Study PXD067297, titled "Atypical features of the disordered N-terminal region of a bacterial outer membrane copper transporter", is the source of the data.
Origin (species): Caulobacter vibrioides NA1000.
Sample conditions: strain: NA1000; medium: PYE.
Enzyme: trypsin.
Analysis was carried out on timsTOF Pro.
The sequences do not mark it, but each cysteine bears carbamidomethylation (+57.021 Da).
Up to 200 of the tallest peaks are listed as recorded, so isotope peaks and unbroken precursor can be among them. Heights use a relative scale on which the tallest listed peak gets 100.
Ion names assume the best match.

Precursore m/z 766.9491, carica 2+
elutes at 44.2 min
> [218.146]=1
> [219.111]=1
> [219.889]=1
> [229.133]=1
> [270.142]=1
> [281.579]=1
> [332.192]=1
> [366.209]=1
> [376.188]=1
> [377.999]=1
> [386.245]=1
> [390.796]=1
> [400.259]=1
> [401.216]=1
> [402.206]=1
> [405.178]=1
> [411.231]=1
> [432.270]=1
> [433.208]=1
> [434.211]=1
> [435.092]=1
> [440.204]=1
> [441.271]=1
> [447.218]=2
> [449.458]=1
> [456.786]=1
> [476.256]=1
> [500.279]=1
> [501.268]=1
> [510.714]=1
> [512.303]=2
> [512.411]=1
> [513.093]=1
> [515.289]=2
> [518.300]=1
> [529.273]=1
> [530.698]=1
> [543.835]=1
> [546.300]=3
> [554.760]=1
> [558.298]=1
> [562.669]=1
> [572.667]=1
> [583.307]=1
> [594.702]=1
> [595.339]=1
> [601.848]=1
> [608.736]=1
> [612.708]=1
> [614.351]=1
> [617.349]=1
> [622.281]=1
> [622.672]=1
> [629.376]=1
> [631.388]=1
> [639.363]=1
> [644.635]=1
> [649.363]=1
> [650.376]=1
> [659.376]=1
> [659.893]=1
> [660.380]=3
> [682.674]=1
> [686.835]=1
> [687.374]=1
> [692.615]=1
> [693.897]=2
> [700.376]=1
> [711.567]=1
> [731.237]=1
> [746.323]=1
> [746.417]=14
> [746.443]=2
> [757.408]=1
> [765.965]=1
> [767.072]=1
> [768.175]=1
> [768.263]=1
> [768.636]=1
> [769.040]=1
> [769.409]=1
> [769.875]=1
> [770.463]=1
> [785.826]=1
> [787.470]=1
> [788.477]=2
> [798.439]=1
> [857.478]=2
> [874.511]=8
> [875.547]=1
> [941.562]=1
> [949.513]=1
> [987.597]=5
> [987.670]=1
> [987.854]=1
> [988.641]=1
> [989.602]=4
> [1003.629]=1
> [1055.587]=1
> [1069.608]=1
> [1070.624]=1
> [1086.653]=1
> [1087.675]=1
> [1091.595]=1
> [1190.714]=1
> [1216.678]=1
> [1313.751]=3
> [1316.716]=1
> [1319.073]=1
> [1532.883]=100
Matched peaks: 218.146 y2 +AK, 649.363 y7, 746.417 y8 +P, 874.511 y9 +K, 987.597 y10 +L, 1086.653 y11 +V, 543.835 y11++, 219.111 b2 +FA, 332.192 b3 +I, 447.218 b4 +D, 546.300 b5 +V, 659.376 b6 +L, 787.470 b7 +K, 1069.608 b11, 1216.678 b12 +F, 693.897 b14++ +VA, 518.300 y5-NH3, 857.478 y9-NH3, 1532.883 p, 441.271 internal IDVL, 529.273 internal PGGAFV
ID: FAIDVLKPGGAFVAK (prob. 0.99)
PTMs: none | Error: +4.8 ppm | Intensity explained: 67% | Backbone bonds with an ion: 11 of 14 | Protein: Ribosomal RNA large subunit methyltransferase E (rlmE, Q9A7V4) | Species: Caulobacter vibrioides | Precursor neutral mass: 1531.884 Da | Peptide ends: one end was not made by the enzyme | Order not fixed by the main ion series: F1-A2, G9-A11